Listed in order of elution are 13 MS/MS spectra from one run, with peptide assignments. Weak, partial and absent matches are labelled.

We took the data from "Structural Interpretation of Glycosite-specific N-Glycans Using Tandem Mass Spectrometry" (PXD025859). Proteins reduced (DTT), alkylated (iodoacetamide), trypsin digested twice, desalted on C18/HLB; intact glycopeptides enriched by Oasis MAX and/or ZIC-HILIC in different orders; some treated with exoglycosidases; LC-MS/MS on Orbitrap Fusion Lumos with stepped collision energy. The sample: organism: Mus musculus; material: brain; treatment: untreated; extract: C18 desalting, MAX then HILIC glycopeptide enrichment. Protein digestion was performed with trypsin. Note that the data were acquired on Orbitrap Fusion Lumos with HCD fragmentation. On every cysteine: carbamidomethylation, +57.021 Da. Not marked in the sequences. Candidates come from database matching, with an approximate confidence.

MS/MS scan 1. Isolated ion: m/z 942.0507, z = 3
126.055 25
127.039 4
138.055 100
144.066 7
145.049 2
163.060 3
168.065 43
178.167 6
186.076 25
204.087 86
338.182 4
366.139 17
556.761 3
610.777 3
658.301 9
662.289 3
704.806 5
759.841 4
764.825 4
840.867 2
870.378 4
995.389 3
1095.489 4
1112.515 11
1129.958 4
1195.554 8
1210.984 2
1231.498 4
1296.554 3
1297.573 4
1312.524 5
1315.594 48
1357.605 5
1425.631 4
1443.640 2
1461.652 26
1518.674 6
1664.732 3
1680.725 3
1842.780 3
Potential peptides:
#1 KNASNMEYR with an N-glycan of about 1712 Da, composition not settled (prob. 90%)
Peak annotations: HexNAc fragment oxonium (138.06), HexNAc fragment oxonium (144.07), HexNAc-2H2O oxonium (168.07), HexNAc-H2O oxonium (186.08), HexNAc oxonium (204.09), y2 (338.18), HexHexNAc oxonium (366.14), Y0++ (556.76), Y1++ (658.30), Y2++ (759.84), Y3++ (840.87), y7 (870.38), Y0 (1112.52), Y1 (1315.59), Y1+Fuc (1461.65), Y2 (1518.67), Y2+Fuc (1664.73), Y3 (1680.73), Y4 (1842.78)

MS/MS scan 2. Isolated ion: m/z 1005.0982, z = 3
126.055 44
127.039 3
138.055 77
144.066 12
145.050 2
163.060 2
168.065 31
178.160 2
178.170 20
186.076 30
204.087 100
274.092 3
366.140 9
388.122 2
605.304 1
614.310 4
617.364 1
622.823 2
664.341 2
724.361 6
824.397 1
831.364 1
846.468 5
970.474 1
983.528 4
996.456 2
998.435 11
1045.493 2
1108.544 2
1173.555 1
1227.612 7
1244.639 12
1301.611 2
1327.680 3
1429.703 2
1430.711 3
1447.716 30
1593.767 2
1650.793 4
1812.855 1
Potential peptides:
#1 FN[Glycan:HexNAc4Hex5Fuc1]HTQTIQQK (prob. 90%)
Peak annotations: HexNAc fragment oxonium (138.06), HexNAc fragment oxonium (144.07), HexNAc-2H2O oxonium (168.07), HexNAc-H2O oxonium (186.08), HexNAc oxonium (204.09), HexHexNAc oxonium (366.14), y5 (617.36), Y0++ (622.82), Y1++ (724.36), b7-H2O (824.40), y7 (846.47), b8 (970.47), y8 (983.53), Y0 (1244.64), Y1 (1447.72), Y1+Fuc (1593.77), Y2 (1650.79), Y3 (1812.86)

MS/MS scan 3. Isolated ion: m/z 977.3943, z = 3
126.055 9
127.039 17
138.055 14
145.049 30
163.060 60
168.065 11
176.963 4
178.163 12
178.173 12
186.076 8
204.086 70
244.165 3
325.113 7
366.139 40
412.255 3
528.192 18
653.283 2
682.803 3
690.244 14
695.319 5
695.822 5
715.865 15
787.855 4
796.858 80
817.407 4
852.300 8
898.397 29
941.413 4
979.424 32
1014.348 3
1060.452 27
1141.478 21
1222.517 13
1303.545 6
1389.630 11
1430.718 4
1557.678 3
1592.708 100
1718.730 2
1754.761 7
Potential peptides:
#1 VETGEN[Glycan:HexNAc2Hex7]CTSPAPK (prob. 90%)
Peak annotations: HexNAc fragment oxonium (138.06), HexNAc-2H2O oxonium (168.07), HexNAc-H2O oxonium (186.08), HexNAc oxonium (204.09), y2 (244.17), HexHexNAc oxonium (366.14), y4 (412.26), Hex2HexNAc oxonium (528.19), Y3+++ (653.28), Y0++ (695.32), Y0++ M+1 (695.82), Y1++ (796.86), Y2++ (898.40), Y3++ (979.42), y10 (1060.45), Y5++ (1141.48), Y0 (1389.63), Y1 (1592.71)

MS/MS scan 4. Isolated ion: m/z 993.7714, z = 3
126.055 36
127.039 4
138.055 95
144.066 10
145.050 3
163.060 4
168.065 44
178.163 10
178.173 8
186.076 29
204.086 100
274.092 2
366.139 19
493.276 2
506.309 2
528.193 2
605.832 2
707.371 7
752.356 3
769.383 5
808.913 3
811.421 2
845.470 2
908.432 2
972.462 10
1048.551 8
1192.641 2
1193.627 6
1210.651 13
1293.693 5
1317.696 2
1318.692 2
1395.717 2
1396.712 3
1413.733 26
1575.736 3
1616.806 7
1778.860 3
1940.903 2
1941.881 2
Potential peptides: unknown

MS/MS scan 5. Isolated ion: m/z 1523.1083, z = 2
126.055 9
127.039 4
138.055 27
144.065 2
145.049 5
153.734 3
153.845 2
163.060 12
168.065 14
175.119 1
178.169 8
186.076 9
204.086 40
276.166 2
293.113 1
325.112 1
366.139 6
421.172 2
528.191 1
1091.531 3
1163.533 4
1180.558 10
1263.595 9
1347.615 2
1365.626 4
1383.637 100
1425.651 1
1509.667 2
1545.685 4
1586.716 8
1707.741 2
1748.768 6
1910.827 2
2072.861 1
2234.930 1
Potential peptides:
#1 YEQLQN[Glycan:HexNAc2Hex9]ETR (prob. 90%)
Peak annotations: HexNAc fragment oxonium (138.06), HexNAc fragment oxonium (144.07), HexNAc-2H2O oxonium (168.07), y1 (175.12), HexNAc-H2O oxonium (186.08), HexNAc oxonium (204.09), y2 (276.17), b2 (293.11), HexHexNAc oxonium (366.14), b3 (421.17), Hex2HexNAc oxonium (528.19), Y0 (1180.56), Y1 (1383.64), Y2 (1586.72), Y3 (1748.77), Y4 (1910.83), Y5 (2072.86)

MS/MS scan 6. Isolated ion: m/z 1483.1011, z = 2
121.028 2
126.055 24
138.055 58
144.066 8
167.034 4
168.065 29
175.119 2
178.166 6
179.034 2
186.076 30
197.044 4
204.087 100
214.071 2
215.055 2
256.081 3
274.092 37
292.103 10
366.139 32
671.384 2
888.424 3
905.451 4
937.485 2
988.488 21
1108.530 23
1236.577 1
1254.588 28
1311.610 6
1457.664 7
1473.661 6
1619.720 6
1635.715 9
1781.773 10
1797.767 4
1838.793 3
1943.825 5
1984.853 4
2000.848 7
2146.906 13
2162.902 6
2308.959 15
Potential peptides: unidentified

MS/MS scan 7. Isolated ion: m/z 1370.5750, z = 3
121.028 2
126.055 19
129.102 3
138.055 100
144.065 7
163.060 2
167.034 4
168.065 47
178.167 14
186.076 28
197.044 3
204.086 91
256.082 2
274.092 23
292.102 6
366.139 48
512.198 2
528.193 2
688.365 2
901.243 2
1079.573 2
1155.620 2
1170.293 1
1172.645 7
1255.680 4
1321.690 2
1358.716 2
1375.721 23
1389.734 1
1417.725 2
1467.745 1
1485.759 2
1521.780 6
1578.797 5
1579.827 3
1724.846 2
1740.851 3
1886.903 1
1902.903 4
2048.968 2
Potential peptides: no reliable match

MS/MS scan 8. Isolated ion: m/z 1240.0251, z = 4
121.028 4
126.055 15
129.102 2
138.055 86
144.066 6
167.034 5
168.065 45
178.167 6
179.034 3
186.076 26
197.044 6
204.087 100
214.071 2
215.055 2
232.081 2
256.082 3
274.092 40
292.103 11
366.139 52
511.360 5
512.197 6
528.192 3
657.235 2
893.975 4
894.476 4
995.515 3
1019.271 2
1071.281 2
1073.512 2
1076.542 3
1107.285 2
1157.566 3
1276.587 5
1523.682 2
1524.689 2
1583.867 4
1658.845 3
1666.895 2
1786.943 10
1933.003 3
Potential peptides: no peptide assigned

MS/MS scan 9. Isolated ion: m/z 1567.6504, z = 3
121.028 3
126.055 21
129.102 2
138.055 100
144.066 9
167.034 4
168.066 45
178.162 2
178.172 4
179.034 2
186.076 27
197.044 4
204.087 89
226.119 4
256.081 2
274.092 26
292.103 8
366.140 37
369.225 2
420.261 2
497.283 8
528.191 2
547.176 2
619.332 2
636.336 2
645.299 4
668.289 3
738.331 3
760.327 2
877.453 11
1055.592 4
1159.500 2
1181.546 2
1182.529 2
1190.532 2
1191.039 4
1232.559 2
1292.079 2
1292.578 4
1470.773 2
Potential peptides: none found

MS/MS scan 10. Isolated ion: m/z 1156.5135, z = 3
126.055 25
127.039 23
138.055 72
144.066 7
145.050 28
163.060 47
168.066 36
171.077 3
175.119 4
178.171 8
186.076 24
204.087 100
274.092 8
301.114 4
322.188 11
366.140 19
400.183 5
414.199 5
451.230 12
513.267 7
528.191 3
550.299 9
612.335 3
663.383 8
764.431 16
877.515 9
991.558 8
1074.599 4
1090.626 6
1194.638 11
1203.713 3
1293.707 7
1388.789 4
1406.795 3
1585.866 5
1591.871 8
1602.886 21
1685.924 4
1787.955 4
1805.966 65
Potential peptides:
#1 VDGQLVNLTLVEFR carrying about 1865 Da of N-glycan of unsettled composition (prob. 90%)
Peak annotations: HexNAc fragment oxonium (138.06), HexNAc fragment oxonium (144.07), HexNAc-2H2O oxonium (168.07), y1 (175.12), HexNAc-H2O oxonium (186.08), HexNAc oxonium (204.09), DGQ internal (301.11), y2 (322.19), HexHexNAc oxonium (366.14), b4 (400.18), DGQL internal (414.20), y3 (451.23), b5 (513.27), Hex2HexNAc oxonium (528.19), y4 (550.30), b6 (612.34), y5 (663.38), y6 (764.43), y7 (877.52), y8 (991.56), y9 (1090.63), y10 (1203.71), y12 (1388.79), Y0 (1602.89), Y1 (1805.97)

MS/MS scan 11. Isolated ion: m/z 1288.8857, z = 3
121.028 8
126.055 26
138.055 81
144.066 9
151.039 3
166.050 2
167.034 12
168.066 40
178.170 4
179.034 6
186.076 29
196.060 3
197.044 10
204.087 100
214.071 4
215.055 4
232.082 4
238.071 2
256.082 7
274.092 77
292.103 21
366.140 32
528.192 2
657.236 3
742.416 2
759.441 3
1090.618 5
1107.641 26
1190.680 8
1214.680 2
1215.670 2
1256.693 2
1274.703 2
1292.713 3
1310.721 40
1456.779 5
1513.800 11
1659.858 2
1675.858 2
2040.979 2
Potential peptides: not identified

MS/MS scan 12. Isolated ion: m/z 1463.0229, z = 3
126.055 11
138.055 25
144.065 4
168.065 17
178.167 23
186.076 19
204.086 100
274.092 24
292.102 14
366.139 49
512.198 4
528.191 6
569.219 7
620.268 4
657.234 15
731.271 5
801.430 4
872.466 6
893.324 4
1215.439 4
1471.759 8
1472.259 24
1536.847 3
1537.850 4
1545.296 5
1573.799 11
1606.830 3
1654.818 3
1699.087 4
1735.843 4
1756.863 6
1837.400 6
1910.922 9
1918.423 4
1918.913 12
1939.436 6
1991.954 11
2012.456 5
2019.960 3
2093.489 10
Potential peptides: none found

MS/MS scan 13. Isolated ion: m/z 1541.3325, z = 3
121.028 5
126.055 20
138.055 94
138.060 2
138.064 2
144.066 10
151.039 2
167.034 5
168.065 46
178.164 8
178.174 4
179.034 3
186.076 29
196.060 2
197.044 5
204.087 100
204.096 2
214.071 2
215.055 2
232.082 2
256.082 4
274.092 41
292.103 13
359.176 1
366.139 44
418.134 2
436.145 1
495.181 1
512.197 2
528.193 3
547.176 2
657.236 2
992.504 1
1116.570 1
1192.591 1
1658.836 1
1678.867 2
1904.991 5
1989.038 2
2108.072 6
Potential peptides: no peptide assigned